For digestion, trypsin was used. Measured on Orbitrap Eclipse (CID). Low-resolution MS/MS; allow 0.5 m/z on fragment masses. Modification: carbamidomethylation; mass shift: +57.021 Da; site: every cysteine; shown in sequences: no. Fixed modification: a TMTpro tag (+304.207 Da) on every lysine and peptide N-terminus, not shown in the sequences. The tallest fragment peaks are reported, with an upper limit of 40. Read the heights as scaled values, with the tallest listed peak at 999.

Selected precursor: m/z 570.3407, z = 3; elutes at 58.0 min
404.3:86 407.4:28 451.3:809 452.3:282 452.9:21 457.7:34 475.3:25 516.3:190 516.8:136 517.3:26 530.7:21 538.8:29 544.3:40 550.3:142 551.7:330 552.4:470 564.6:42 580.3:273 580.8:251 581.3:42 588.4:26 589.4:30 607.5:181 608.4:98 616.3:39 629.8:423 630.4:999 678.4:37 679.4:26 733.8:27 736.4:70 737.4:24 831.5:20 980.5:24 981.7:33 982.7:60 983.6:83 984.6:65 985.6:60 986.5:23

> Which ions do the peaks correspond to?
y1 = 451.3, b11++ = 629.8, b9++ = 551.7, y1 iso1 = 452.3, b10++ = 580.3, b8++ = 516.3, y3 = 607.5, y2 = 550.3, b1 = 404.3, y4 = 678.4, y3-H2O = 589.4, b3 = 588.4, y7++ = 475.3, b6 = 831.5

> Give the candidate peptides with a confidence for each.
1. VSPATAAEAGVK - secure, 99%